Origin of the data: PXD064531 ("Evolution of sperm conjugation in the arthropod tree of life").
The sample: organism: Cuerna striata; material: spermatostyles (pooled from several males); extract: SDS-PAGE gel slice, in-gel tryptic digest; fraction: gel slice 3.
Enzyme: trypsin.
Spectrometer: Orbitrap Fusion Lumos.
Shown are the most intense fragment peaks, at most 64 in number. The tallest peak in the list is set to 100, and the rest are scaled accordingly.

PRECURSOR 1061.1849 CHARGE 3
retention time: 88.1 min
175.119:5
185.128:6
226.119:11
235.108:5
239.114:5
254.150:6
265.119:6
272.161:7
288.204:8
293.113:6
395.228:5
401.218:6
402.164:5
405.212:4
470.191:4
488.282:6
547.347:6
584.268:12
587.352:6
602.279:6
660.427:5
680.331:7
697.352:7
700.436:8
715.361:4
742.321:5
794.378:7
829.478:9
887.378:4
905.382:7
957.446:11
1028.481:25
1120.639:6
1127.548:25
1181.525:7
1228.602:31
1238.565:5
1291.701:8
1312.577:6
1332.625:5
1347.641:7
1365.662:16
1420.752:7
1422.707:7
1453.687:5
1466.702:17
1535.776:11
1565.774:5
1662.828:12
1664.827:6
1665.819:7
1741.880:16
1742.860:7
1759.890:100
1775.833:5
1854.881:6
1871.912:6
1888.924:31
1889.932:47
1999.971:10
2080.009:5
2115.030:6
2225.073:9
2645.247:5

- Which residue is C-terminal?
  R, that is, arginine.

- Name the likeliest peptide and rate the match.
  LASFVYGVMSHTEPPVTHTVAYNFQETR [confident, 99%]

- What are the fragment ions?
  1759.890 (y15); 1228.602 (y10); 1888.924 (y16); 1028.481 (y8); 1127.548 (y9); 1466.702 (y12); 1365.662 (y11); 1741.880 (y15-H2O); 1662.828 (y14); 957.446 (y7); 1347.641 (y11-H2O); 272.161 (b3); 1742.860 (y15-NH3); 680.331 (y5); 794.378 (y6); 254.150 (b3-H2O); 1871.912 (y16-NH3); 185.128 (b2); 401.218 (b4-H2O); 1565.774 (y13); 239.114 (int HT); 175.119 (y1); 1332.625 (y23^2); 235.108 (int SF); 395.228 (int PPVT); 1453.687 (b26^2); 405.212 (y3)
Likely co-fragmented peptide: VAGQYQQADYGMYETYEQPQPQEDEGNYKEIVAEIR [z=4] - 288.204 (y2); 488.282 (y4); 587.352 (y5); 700.436 (y6); 829.478 (y7); 1120.639 (y9); 1181.525 (b11); 1291.701 (y11); 1420.752 (y12); 1535.776 (y13); 1889.932 (y16); 2115.030 (y18)